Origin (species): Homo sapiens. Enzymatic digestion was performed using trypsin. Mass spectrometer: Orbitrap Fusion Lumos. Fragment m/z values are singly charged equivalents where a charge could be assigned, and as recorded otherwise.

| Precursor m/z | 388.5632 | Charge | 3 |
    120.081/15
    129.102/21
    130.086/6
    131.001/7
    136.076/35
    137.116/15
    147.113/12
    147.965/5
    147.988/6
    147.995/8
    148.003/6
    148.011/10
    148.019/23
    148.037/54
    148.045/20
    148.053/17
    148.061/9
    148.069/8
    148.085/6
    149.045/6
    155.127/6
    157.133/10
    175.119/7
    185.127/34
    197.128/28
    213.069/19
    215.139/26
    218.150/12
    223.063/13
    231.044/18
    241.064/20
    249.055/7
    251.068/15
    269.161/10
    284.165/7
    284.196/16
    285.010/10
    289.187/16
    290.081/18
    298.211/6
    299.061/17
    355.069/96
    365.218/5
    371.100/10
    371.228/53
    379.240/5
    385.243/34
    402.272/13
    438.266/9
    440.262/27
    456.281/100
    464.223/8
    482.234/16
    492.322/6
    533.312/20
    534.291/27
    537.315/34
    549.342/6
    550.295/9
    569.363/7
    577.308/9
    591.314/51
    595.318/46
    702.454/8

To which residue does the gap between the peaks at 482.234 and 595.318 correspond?
For a gap of 113.084, the match is leucine or isoleucine (L/I), with residue mass 113.084.

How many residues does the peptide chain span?
10 residues in total.

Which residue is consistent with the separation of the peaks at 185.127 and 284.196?
Difference 99.069, in line with valine (V) (residue mass 99.068).

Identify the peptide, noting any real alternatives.
TDK[Label:13C(6)15N(2)]ELIATVR[Label:13C(6)15N(4)] - 0.99

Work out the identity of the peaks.
185.127 -> y1, 284.196 -> y2, 298.211 -> internal LIA, 385.243 -> y3, 438.266 -> y4-H2O, 456.281 -> y4, 464.223 -> b4-H2O, 482.234 -> b4, 569.363 -> y5, 577.308 -> b5-H2O, 595.318 -> b5

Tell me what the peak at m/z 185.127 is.
m/z 185.127: y1, the last residue (R), charge 1+.

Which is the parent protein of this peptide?
Flotillin-2 (FLOT2, Q14254), residues 278 to 287.

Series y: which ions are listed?
y1, y2, y3, y4 and y5.

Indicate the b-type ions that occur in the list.
b4 and b5.